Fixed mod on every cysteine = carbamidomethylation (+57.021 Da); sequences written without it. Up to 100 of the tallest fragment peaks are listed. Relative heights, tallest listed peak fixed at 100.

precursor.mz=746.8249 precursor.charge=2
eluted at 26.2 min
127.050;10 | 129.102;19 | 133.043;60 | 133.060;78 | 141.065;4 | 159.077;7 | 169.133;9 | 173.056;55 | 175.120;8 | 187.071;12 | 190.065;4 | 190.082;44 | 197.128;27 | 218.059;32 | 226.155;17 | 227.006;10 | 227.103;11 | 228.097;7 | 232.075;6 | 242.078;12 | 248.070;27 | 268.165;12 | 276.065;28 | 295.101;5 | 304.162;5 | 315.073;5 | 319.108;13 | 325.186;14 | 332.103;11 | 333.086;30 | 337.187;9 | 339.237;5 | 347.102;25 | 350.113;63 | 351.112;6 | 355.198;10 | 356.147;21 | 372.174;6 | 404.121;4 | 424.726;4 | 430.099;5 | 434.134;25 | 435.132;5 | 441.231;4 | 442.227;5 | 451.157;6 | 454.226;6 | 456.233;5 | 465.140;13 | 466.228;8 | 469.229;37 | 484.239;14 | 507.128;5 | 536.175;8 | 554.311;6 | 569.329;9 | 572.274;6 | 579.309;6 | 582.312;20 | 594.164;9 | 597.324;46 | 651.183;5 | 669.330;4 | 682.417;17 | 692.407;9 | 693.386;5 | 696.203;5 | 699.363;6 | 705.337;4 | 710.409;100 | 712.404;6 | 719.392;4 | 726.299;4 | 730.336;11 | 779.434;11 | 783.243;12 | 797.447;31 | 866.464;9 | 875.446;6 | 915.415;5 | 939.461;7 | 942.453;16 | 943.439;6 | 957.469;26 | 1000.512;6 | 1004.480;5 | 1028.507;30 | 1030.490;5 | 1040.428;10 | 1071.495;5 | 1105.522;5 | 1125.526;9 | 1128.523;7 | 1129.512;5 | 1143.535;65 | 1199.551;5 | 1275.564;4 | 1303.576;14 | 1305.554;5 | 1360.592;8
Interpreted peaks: 133.04 (immonium C(cam)); 133.06 (y1); 159.08 (internal-AD-CO); 173.06 (y2-NH3); 187.07 (internal-AD); 190.07 (internal-CG-CO); 190.08 (y2); 218.06 (internal-CG); 226.16 (b2); 227.10 (internal-PE); 232.08 (internal-CA); 248.07 (internal-SC); 276.07 (internal-DC); 319.11 (internal-SCA); 332.10 (y3-H2O); 333.09 (y3-NH3); 337.19 (b3-H2O); 347.10 (internal-CAD); 350.11 (y3); 355.20 (b3); 356.15 (internal-PEE); 372.17 (internal-EEL); 404.12 (internal-ADCG); 434.13 (internal-SCAD); 465.14 (y4); 466.23 (b4-H2O); 469.23 (internal-PEEL); 484.24 (b4); 536.18 (y5); 569.33 (a5); 572.27 (b10++); 579.31 (b5-H2O); 582.31 (internal-PEELI); 597.32 (b5); 682.42 (a6); 692.41 (b6-H2O); 693.39 (b6-NH3); 696.20 (y6); 710.41 (b6); 779.43 (b7-H2O); 783.24 (y7); 797.45 (b7); 939.46 (b8-H2O); 957.47 (b8); 1000.51 (a9); 1028.51 (b9); 1125.53 (b10-H2O); 1143.54 (b10); 1275.56 (a11); 1303.58 (b11); 1360.59 (b12)
ID: KPEELISCADCGN
Assignment confidence: 99%
Molecular formula: C59H97N17O24S2 | Mass error: +1.3 ppm | Matched intensity: 76% | Backbone bonds with an ion: 11 of 12 | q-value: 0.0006 | Protein: Histone acetyltransferase KAT6A (KAT6A, Q92794) | Protein's organism: Homo sapiens | Observed mass: 1491.635 Da | Specificity: one end was not made by the enzyme | Order not fixed by the main ion series: K1-P2

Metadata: Organism of origin: Homo sapiens. Proteolysis: trypsin. For these measurements the instrument was Orbitrap Exploris 480 and fragmentation was done by HCD.